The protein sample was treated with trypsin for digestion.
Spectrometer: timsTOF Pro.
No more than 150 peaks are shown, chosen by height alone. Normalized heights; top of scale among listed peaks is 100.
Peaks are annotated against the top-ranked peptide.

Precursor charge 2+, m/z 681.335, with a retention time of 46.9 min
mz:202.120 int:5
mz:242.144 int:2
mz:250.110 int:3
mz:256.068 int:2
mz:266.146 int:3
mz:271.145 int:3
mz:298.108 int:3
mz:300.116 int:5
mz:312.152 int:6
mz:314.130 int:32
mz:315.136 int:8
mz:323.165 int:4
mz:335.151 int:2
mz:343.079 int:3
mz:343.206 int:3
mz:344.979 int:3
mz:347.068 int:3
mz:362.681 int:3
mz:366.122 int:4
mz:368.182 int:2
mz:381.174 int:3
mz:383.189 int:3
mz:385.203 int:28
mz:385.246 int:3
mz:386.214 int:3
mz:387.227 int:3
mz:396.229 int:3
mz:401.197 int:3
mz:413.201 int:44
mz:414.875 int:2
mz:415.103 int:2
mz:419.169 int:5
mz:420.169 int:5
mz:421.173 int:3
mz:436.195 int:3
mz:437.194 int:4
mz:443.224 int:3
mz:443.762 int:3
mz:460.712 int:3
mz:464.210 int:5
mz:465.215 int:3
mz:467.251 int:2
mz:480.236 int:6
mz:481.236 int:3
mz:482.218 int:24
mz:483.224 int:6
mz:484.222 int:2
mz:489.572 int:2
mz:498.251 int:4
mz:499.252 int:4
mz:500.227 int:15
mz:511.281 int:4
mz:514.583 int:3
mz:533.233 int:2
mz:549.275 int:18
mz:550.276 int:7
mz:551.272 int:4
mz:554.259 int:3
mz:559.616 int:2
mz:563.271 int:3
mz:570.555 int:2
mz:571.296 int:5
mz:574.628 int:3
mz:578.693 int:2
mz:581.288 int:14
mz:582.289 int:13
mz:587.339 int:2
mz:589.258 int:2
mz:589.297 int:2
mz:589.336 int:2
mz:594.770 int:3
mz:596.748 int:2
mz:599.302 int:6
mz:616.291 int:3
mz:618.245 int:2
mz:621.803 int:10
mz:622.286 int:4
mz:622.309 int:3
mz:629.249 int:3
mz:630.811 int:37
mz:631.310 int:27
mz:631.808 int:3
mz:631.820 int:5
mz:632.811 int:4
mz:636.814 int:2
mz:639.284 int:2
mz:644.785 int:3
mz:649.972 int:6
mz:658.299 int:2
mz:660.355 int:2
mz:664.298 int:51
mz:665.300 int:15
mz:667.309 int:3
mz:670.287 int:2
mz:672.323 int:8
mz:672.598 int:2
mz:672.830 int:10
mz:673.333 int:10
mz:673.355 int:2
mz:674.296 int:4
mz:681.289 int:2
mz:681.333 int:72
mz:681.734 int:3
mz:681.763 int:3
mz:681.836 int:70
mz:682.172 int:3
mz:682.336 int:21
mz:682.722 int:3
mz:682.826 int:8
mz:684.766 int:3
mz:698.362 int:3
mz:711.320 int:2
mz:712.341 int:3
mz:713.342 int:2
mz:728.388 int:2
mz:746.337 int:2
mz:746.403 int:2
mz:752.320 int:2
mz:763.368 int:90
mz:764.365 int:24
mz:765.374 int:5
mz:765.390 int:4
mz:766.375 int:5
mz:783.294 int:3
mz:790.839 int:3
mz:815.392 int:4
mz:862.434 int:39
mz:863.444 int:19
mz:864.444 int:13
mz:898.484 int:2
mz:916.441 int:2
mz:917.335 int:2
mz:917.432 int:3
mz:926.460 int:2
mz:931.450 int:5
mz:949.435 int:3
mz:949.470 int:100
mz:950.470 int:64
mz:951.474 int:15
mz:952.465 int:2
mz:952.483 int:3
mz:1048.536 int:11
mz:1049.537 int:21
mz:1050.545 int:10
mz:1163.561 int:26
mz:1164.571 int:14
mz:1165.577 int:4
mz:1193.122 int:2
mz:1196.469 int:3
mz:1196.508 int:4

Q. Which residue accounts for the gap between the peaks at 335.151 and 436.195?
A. Gap: 101.044 | Match: threonine (T) | Residue mass: 101.048

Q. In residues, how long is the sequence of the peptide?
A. The peptide is 12 residues long.

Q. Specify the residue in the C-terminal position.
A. R, arginine.

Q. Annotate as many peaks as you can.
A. y2 +C[Carbamidomethyl]R at 335.151 | y3 +T at 436.195 | y4 +L at 549.275 | y5 +D at 664.298 | y6 +V at 763.368 | y7 +V at 862.434 | y8 +S at 949.470 | y9 +V at 1048.536 | y10 +D at 1163.561 | y11^2 +P at 630.811 | b3 +TPD at 314.130 | b4 +V at 413.201 | b5 +S at 500.227 | b6 +V at 599.302 | b7 +V at 698.362 | b9 +DL at 926.460 | y3-17 at 419.169 | y6-17 at 746.337 | y8-18 at 931.450 | y11-18^2 at 621.803 | y11-17^2 at 622.286 | b5-18 at 482.218 | b6-18 at 581.288 | a4 at 385.203 | a9 at 898.484 | p-18^2 at 672.323 | p-17^2 at 672.830 | p^2 at 681.333 | PDV internal at 312.152 | DVSV internal at 401.197 | PDVSV internal at 498.251 | b3 13C at 315.136 | b5-18 13C at 483.224 | y4 13C at 550.276 | y11-18^2 13C at 622.309 | y11^2 13C at 631.310 | y11^2 13C2 at 631.808 | y5 13C at 665.300 | p-17^2 13C at 673.333 | p^2 13C at 681.836 | p^2 13C2 at 682.336 | y6 13C at 764.365 | y6 13C2 at 765.374 | y6 13C3 at 766.375 | y7 13C at 863.444 | y7 13C2 at 864.444 | y8 13C at 950.470 | y8 13C2 at 951.474 | y8 13C3 at 952.483 | y10 13C at 1164.571 | y10 13C2 at 1165.577

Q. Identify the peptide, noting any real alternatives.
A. TPDVSVVDLTC[Carbamidomethyl]R
ID confidence: confident

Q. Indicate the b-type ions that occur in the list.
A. b3, b4, b5, b6, b7 and b9.

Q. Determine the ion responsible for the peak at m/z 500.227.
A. What appears at m/z 500.227 is b5, namely the first 5 residues (TPDVS), charge 1+.